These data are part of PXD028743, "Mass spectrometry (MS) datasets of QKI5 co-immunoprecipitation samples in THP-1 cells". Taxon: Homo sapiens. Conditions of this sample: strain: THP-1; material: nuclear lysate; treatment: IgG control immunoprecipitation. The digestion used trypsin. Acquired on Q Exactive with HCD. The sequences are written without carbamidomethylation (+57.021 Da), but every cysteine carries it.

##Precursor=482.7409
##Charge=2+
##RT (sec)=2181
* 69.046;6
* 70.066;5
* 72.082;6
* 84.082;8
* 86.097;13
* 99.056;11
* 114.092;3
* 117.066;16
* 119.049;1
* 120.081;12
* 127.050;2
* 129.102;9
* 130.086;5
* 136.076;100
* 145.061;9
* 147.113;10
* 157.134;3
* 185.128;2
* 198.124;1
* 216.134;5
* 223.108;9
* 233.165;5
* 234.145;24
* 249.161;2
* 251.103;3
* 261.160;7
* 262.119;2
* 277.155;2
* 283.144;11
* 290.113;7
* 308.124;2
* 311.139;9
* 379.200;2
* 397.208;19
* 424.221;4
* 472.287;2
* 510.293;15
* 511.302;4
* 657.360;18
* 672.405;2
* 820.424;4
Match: GSYFIYSK, moderate; alternatively GSYFLYSK, very low
Measured neutral mass: 963.467 Da
Peak annotations (top candidate): y1 = 147.113 | y2 = 234.145 | y3 = 397.208 | y4 = 510.293 | y5 = 657.360 | y6 = 820.424 | b2 = 145.061 | b3 = 308.124 | y1-18 = 129.102 | y1-17 = 130.086 | y2-18 = 216.134 | y3-18 = 379.200 | b2-18 = 127.050 | b3-18 = 290.113 | a2 = 117.066 | internal-SY-28 = 223.108 | internal-FI-28 = 233.165 | internal-IY-28 = 249.161 | internal-SY = 251.103 | internal-FI = 261.160 | internal-IY = 277.155 | internal-YF-28 = 283.144 | internal-YF = 311.139 | internal-YFI = 424.221 | imm. K-17 = 84.082 | imm. L/I = 86.097 | imm. F = 120.081 | imm. Y = 136.076